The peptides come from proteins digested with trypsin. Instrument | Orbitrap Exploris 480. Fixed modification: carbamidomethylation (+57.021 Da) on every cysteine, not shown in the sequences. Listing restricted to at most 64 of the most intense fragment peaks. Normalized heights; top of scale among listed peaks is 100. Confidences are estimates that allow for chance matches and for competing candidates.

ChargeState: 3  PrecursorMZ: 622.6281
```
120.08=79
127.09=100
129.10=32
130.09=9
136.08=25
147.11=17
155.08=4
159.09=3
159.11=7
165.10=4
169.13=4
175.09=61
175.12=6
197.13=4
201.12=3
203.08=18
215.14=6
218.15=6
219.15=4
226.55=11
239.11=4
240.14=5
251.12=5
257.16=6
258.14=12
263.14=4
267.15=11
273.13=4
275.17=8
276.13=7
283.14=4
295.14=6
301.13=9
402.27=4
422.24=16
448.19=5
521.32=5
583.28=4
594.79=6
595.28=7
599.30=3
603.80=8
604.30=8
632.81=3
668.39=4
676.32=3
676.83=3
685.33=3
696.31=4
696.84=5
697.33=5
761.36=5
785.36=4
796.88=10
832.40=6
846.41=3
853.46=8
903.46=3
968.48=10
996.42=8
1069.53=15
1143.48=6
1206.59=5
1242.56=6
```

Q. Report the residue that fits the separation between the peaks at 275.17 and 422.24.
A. Peak-to-peak difference 147.07; matches phenylalanine (F), residue mass 147.07.

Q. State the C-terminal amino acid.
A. K = lysine.

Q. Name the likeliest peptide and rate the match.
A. {"AMFFYHTDGQFVFQK": "99%"}

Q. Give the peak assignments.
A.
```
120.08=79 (immonium F)
127.09=100 (unassigned)
129.10=32 (y1-H2O)
130.09=9 (y1-NH3)
136.08=25 (immonium Y)
147.11=17 (y1)
155.08=4 (unassigned)
159.09=3 (unassigned)
159.11=7 (unassigned)
165.10=4 (unassigned)
169.13=4 (unassigned)
175.09=61 (a2)
175.12=6 (unassigned)
197.13=4 (unassigned)
201.12=3 (unassigned)
203.08=18 (b2)
215.14=6 (unassigned)
218.15=6 (unassigned)
219.15=4 (unassigned)
226.55=11 (unassigned)
239.11=4 (internal HT)
240.14=5 (unassigned)
251.12=5 (unassigned)
257.16=6 (y2-H2O)
258.14=12 (y2-NH3)
263.14=4 (unassigned)
267.15=11 (internal FF-CO)
273.13=4 (internal YH-CO)
275.17=8 (y2)
276.13=7 (internal QF)
283.14=4 (unassigned)
295.14=6 (internal FF)
301.13=9 (internal YH)
402.27=4 (unassigned)
422.24=16 (y3)
448.19=5 (unassigned)
521.32=5 (unassigned)
583.28=4 (unassigned)
594.79=6 (y10-H2O(2+))
595.28=7 (y10-NH3(2+))
599.30=3 (unassigned)
603.80=8 (y10(2+))
604.30=8 (y10(2+) 13C)
632.81=3 (unassigned)
668.39=4 (unassigned)
676.32=3 (y11-H2O(2+))
676.83=3 (y11-NH3(2+))
685.33=3 (y11(2+))
696.31=4 (unassigned)
696.84=5 (unassigned)
697.33=5 (unassigned)
761.36=5 (unassigned)
785.36=4 (unassigned)
796.88=10 (unassigned)
832.40=6 (y13(2+))
846.41=3 (unassigned)
853.46=8 (y7)
903.46=3 (unassigned)
968.48=10 (y8)
996.42=8 (unassigned)
1069.53=15 (y9)
1143.48=6 (unassigned)
1206.59=5 (y10)
1242.56=6 (unassigned)
```

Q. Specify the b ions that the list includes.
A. b2.

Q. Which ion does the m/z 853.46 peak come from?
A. The peak at m/z 853.46 belongs to y7, i.e. the last 7 residues (GQFVFQK), charge 1+.